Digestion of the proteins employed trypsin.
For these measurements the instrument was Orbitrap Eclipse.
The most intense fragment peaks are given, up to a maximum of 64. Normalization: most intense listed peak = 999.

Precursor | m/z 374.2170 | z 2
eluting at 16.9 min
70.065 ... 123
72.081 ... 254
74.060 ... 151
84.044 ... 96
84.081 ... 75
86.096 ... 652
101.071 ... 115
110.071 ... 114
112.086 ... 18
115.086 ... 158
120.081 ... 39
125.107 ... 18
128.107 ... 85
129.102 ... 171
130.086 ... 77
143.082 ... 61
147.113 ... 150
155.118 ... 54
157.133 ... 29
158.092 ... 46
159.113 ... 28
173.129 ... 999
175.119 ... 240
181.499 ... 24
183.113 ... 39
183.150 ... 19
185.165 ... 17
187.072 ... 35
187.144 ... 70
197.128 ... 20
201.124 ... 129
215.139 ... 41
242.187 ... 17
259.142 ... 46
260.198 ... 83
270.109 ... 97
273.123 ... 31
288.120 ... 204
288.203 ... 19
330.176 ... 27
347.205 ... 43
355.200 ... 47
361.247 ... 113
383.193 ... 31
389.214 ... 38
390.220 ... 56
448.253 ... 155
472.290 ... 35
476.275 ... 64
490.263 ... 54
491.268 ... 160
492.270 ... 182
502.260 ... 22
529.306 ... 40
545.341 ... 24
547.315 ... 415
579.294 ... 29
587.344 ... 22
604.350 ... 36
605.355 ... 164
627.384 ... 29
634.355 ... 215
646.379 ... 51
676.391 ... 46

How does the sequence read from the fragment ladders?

The precursor ion at m/z 374.2170 carries charge 2+, so its neutral mass is 746.419 Da.

We read the y series from the C-terminus, starting from water plus a proton (19.018):
y1 147.113: +128.095 = K
y2 260.198: +113.085 = L/I
y3 361.247: +101.049 = T
y4 476.275: +115.028 = D
y5 547.315: +71.040 = A
y6 646.379: +99.064 = V
Spacing between the final y ion and MH+: 101.05 = T

The peptide that matches is TVADTLK, with a calculated mass of 746.417 Da. The mass differences alone cannot distinguish L from I.

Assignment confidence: 0.99
Peak identities:
mz,ion
147.113,y1
260.198,y2
361.247,y3
476.275,y4
547.315,y5
646.379,y6
201.124,b2
129.102,y1-18
130.086,y1-17
242.187,y2-18
529.306,y5-18
183.113,b2-18
74.060,a1
173.129,a2
187.072,internal AD
187.144,internal TL-28
197.128,internal TL-18
215.139,internal TL
270.109,internal ADT-18
288.120,internal ADT
72.081,Imm-V
84.081,Imm-K-17
86.096,Imm-L/I